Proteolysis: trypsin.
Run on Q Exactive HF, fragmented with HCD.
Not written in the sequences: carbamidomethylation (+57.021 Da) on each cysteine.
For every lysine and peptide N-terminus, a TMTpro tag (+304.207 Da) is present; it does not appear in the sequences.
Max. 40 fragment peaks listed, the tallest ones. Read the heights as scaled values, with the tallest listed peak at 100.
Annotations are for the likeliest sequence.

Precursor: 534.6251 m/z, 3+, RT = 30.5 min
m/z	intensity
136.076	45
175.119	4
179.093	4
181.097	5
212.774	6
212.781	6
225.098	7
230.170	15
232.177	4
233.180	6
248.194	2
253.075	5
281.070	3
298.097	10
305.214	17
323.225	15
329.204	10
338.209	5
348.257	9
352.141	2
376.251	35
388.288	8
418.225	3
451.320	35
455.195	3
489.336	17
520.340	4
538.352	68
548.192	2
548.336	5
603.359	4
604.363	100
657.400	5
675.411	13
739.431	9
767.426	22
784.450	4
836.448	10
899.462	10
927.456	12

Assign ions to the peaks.
Imm-Y	136.076
int. HS	225.098
int. CH	298.097
whole tag	305.214
y3-H2O++	329.204
y3++	338.209
a1	348.257
b1	376.251
y4++	418.225
y1	451.320
b2	489.336
y2-H2O	520.340
y2	538.352
int. YCHS	548.192
b3	604.363
y3-H2O	657.400
y3	675.411
a4	739.431
b4	767.426
a5	899.462
b5	927.456

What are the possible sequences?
{"ALDYCHSK": "very high, 99%"}

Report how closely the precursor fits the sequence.
Computed m/z 534.6249, giving +0.4 ppm error.